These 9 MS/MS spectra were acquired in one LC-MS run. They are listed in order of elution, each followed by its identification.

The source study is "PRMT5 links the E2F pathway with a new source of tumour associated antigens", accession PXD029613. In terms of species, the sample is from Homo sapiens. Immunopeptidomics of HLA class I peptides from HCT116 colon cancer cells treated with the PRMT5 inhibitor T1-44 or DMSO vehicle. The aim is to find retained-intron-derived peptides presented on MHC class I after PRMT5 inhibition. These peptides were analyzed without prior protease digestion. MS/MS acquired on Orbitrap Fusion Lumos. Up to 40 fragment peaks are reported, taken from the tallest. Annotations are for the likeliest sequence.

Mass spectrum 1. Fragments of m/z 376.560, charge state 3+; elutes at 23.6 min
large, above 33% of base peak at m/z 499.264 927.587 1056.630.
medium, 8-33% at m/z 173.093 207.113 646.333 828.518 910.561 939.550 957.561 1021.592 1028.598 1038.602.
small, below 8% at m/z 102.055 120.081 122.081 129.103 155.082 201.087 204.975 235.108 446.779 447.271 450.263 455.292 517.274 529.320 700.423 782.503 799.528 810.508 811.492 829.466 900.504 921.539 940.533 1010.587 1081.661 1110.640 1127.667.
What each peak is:
ion	m/z
y6	799.528
y7 +Q	927.587
y8 +E	1056.630
b2 +AE	201.087
b8	1010.587
y6-NH3	782.503
y7-NH3	910.561
a2	173.093
p	1127.667
immonium E	102.055
Candidate: AEQLRRQKV
Confidence: 98%
Mods: none; Theoretical neutral mass: 1126.6571 Da; Intensity explained: 48%; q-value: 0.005; Protein's organism: Homo sapiens; Neutral mass: 1126.658 Da

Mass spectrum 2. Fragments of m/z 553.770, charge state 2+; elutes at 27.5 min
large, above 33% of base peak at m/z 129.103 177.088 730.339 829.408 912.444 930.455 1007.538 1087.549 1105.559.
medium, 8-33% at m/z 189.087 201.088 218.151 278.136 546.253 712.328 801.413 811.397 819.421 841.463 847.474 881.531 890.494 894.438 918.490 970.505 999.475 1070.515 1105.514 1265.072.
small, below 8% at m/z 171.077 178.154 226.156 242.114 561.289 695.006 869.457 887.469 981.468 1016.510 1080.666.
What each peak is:
ion	m/z
y2 +SA	177.088
y3 +T	278.136
y6 +PSV	561.289
b5	546.253
b7 +PS	730.339
b8 +V	829.408
b9 +T	930.455
b7-H2O	712.328
b8-H2O	811.397
b9-H2O	912.444
b10-H2O	999.475
a8	801.413
int TS-H2O	171.077
int TS	189.087
Candidate: KENSSPSVTSA
Confidence: 90%
Mods: none; Theoretical neutral mass: 1105.5251 Da; Intensity explained: 55%; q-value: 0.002; Protein's organism: Homo sapiens; Neutral mass: 1105.525 Da

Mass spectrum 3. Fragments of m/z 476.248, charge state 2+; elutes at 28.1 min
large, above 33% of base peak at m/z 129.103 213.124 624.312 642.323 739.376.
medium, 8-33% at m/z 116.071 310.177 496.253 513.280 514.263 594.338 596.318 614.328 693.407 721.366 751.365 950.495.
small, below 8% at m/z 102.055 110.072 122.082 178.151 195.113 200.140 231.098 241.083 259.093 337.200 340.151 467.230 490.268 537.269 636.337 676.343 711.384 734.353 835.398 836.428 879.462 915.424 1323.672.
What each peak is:
ion	m/z
y1 +P	116.071
y2 +P	213.124
y3 +P	310.177
y5 +RQ	594.338
y6 +V	693.407
b2 +EE	259.093
b4 +VR	514.263
b5 +Q	642.323
b6 +P	739.376
b7 +P	836.428
y2-H2O	195.113
b2-H2O	241.083
b3-H2O	340.151
b4-H2O	496.253
b5-H2O	624.312
b6-H2O	721.366
a1	102.055
a2	231.098
a5	614.328
a6	711.384
int EVRQ	513.280
Candidate: EEVRQPPP
Confidence: 99%
Mods: none; Theoretical neutral mass: 950.4821 Da; Intensity explained: 73%; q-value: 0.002; Protein's organism: Homo sapiens; Neutral mass: 950.481 Da
Probable co-eluting peptide: AKDVKFGAD (2+, m/z 475.75): b2 200.140, y5 537.269, y6 636.337, y7 751.365, y8 879.462

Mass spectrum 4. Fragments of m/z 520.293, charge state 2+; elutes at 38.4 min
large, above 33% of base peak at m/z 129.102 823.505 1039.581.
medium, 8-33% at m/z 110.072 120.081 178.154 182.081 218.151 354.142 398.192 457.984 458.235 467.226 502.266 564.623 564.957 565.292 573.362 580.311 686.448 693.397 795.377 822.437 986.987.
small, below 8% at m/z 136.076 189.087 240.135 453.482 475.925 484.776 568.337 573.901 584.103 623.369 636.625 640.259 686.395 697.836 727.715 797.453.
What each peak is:
ion	m/z
y2 +KA	218.151
y5 +LLE	573.362
y6 +L	686.448
y7 +H	823.505
b3 +SEH	354.142
b4 +L	467.226
b5 +L	580.311
b6 +L	693.397
b7 +E	822.437
a2	189.087
p	1039.581
immonium H	110.072
Candidate: SEHLLLEKA
Confidence: 99%
Mods: none; Theoretical neutral mass: 1038.5710 Da; Intensity explained: 45%; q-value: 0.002; Protein's organism: Homo sapiens; Neutral mass: 1038.571 Da

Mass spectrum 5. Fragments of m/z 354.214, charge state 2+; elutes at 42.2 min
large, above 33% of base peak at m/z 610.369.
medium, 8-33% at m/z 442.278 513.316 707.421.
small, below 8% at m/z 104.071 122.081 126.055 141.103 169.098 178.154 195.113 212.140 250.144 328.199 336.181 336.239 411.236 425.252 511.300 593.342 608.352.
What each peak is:
ion	m/z
y2 +PP-(amid)	212.140
b4	328.199
b5 +P	425.252
b7 +AP	593.342
b2-NH3	169.098
p	707.421
Candidate: KGAAPAPP-(amid)
Confidence: 90%
Mods: amidation on the C-terminus; Theoretical neutral mass: 706.4126 Da; Intensity explained: 11%; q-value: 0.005; Protein's organism: Homo sapiens; Neutral mass: 706.413 Da

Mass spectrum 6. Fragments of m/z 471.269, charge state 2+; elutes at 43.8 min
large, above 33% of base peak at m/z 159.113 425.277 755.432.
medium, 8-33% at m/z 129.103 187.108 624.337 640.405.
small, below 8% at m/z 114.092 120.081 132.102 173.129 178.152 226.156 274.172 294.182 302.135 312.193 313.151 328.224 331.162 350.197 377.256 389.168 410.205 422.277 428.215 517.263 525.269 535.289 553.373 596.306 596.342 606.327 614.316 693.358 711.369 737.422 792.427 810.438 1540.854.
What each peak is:
ion	m/z
y1 +I	132.102
y3 +PV	328.224
y4 +P	425.277
y5 +K	553.373
y6 +S	640.405
y7 +D	755.432
b2 +SV	187.108
b3 +D	302.135
b4 +S	389.168
b5 +K	517.263
b6 +P	614.316
b7 +P	711.369
b8 +V	810.438
y1-H2O	114.092
y6-NH3++	312.193
y7-H2O	737.422
b6-H2O	596.306
b7-H2O	693.358
b8-H2O	792.427
a2	159.113
int KP	226.156
int PPV	294.182
int DSK-H2O	313.151
int DSK	331.162
int KPPV	422.277
int DSKP	428.215
Candidate: SVDSKPPVI
Confidence: 99%
Mods: none; Theoretical neutral mass: 940.5229 Da; Intensity explained: 88%; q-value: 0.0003; Protein's organism: Homo sapiens; Neutral mass: 940.523 Da

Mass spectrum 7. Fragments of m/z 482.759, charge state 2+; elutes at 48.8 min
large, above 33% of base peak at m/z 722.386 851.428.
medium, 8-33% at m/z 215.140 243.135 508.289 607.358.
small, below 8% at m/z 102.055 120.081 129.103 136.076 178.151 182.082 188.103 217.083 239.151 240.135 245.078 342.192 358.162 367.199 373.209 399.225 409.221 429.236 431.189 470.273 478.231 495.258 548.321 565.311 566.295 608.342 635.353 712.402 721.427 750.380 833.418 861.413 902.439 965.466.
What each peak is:
ion	m/z
y1 +Y	182.082
y3 +RA	409.221
y4 +V	508.289
y5 +V	607.358
y6 +D	722.386
y7 +E	851.428
b2 +LE	243.135
b3 +D	358.162
b6 +VVR	712.402
y7-H2O	833.418
a2	215.140
int ED-CO	217.083
int ED	245.078
int DVVR	470.273
immonium E	102.055
immonium Y	136.076
Candidate: LEDVVRAY
Confidence: 99%
Mods: none; Theoretical neutral mass: 963.5025 Da; Intensity explained: 82%; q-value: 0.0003; Protein's organism: Homo sapiens; Neutral mass: 963.503 Da

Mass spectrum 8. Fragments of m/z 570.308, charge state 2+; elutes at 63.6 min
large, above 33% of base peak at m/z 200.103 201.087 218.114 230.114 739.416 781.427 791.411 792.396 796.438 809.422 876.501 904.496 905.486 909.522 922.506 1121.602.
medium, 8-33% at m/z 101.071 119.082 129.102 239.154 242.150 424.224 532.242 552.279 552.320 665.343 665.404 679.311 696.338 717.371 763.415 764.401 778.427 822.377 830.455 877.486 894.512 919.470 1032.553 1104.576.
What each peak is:
ion	m/z
y2 +QA	218.114
b5	696.338
b6 +L	809.422
b7 +L	922.506
y2-H2O	200.103
y2-NH3	201.087
b4-NH3	532.242
b5-NH3	679.311
b6-H2O	791.411
b6-NH3	792.396
b7-H2O	904.496
b7-NH3	905.486
b8-H2O	1032.553
a1	101.071
a2	230.114
a6	781.427
a7	894.512
int LQ	242.150
int YFL	424.224
int KYFL	552.320
Candidate: QEKYFLLQA
Confidence: 90%
Mods: none; Theoretical neutral mass: 1138.6023 Da; Intensity explained: 63%; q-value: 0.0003; Protein's organism: Homo sapiens; Neutral mass: 1138.601 Da

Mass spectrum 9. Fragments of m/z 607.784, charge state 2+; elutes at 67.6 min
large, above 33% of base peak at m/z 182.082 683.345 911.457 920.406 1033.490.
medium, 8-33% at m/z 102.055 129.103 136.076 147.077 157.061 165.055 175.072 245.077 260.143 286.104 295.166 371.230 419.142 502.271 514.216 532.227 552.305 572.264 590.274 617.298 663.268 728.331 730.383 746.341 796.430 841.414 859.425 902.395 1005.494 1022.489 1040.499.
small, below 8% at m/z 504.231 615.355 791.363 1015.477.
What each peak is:
ion	m/z
y1 +Y	182.082
y2 +L	295.166
y4 +KE	552.305
y5 +M	683.345
y6 +L	796.430
y7 +D	911.457
y8 +E	1040.499
b2 +SS	175.072
b4 +ED	419.142
b5 +L	532.227
b6 +M	663.268
b7 +K	791.363
b8 +E	920.406
b9 +L	1033.490
y8-H2O	1022.489
b2-H2O	157.061
b3-H2O	286.104
b5-H2O	514.216
b8-H2O	902.395
b9-H2O	1015.477
a2	147.077
a5	504.231
a9	1005.494
int ED	245.077
int MK	260.143
int KEL	371.230
int LMKE	502.271
immonium E	102.055
immonium Y	136.076
Candidate: SSEDLMKELY
Confidence: 99%
Mods: none; Theoretical neutral mass: 1213.5537 Da; Intensity explained: 83%; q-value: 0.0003; Protein's organism: Homo sapiens; Neutral mass: 1213.553 Da